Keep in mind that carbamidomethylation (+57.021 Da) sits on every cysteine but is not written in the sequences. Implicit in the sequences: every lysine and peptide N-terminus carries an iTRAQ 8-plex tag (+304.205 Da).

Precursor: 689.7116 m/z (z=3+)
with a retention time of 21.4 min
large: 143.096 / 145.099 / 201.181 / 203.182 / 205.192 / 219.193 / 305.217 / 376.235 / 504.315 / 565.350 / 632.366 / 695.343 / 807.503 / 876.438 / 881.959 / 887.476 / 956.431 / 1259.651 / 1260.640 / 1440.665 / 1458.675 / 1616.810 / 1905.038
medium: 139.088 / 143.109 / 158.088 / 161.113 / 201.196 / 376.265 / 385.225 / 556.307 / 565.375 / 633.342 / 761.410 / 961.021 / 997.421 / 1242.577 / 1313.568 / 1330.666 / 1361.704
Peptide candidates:
1. AQQEDRLDEINK | near certain
PTMs: only the fixed ones; Chemical formula: C73[13C]14H147N25[15N]2O30; Monoisotopic mass: 2066.1218 Da; Precursor error: -4.2 ppm; Share of listed intensity explained: 21%; Cleavages seen: 7 of 11; Neutral mass: 2066.113 Da; Order not fixed by the main ion series: A1-Q2, R6-D8, I10-N11
Fragment matches: 504.315: b2 | 632.366: b3 | 695.343: b9^2 | 761.410: b4 | 807.503: y4 | 876.438: b5 | 1260.640: b8 | 1616.810: b11

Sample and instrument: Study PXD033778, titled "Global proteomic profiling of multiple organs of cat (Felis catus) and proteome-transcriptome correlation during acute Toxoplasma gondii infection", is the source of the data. Organism: Felis catus. Recorded for this sample: time: 7 days post-infection. The proteins were cleaved with trypsin. Spectrometer: TripleTOF 5600.